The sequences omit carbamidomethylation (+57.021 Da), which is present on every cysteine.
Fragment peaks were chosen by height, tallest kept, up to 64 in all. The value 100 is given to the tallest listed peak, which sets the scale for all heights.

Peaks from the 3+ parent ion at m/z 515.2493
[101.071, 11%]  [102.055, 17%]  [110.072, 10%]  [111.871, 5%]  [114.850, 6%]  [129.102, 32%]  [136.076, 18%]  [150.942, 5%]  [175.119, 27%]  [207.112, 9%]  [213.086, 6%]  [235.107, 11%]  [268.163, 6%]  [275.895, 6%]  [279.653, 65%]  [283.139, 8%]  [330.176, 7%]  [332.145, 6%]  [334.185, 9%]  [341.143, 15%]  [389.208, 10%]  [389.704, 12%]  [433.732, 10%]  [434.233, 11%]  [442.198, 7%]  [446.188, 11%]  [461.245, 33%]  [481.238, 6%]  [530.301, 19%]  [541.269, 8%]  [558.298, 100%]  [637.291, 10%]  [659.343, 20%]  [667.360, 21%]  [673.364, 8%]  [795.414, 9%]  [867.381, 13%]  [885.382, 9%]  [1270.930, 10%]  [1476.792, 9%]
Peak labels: 175.119 y1, 461.245 y4, 558.298 y5, 279.653 y5²⁺, 659.343 y6, 330.176 y6²⁺, 885.382 b8, 541.269 y5-NH3, 637.291 b6-H2O, 867.381 b8-H2O, 102.055 a1, 283.139 PGQ internal, 332.145 TET internal, 341.143 PQD internal, 101.071 Q immonium
Top hit: EGKPQDTETPGQTR - very likely, 90%
Mods: none
Chemical formula: C62H102N20O26
Theoretical neutral mass: 1542.7274 Da
Mass error: -0.9 ppm
Share of listed intensity explained: 57%
Cleavages seen: 4 of 13
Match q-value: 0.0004
Measured neutral mass: 1542.726 Da
Order not shown by the fragments: E1-E8, G11-T13

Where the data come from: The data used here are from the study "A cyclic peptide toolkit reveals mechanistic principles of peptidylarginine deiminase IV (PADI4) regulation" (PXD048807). Sample origin: Mus musculus. Experimental condition: strain: E14 mouse embryonic stem cells; material: cell lysate; genotype: stable expression of human PADI4; extract: cyclic peptide pull-down. Proteins were proteolysed with trypsin. Spectra were recorded on Q Exactive using HCD fragmentation.